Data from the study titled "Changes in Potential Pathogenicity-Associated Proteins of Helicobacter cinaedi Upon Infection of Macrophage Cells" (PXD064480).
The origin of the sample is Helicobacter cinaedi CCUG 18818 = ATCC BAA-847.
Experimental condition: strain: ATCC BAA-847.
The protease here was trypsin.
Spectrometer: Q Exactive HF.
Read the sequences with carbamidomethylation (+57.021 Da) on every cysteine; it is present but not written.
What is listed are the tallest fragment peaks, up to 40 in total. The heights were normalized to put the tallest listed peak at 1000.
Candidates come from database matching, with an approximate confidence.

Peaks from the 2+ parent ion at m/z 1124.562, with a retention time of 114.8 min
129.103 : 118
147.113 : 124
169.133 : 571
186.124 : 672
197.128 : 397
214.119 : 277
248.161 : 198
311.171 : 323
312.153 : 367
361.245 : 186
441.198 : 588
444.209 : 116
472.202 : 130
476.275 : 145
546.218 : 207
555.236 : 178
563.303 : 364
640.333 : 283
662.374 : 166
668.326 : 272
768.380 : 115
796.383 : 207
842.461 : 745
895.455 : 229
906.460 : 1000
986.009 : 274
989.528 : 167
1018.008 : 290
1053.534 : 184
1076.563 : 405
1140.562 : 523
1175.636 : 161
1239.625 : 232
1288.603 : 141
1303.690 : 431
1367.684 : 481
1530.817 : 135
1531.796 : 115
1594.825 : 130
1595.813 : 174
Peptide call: NVPVN(+0.98)EGGIGAVSFPM(+15.99)VSDLTK
Estimated confidence: 90%
Other contenders: none
Chemical formula: C98H158N24O34S | Intensity explained: 82% | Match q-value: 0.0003 | Protein match: 26 kDa antigen (ahpC, A0AAI8QGK0) | Position in protein: 86-107 | Residues whose order the peaks leave open: N1-V2, V4-E6, G7-I9, G10-A11, P15-M16
Ions assigned: 129.103 [y1-H2O], 147.113 [y1], 169.133 [internal VP-CO], 186.124 [a2], 197.128 [internal VP], 214.119 [b2], 248.161 [y2], 311.171 [b3], 312.153 [internal PVN(+0.98)], 361.245 [y3], 441.198 [internal PVN(+0.98)E], 476.275 [y4], 563.303 [y5], 662.374 [y6], 842.461 [y8-CH4SO], 906.460 [y8], 986.009 [y20-CH4SO 2+], 989.528 [y9-CH4SO], 1018.008 [y20 2+], 1053.534 [y9], 1076.563 [y10-CH4SO], 1140.562 [y10], 1175.636 [y11-CH4SO], 1239.625 [y11], 1303.690 [y13-CH4SO], 1367.684 [y13], 1530.817 [y16-CH4SO], 1594.825 [y16]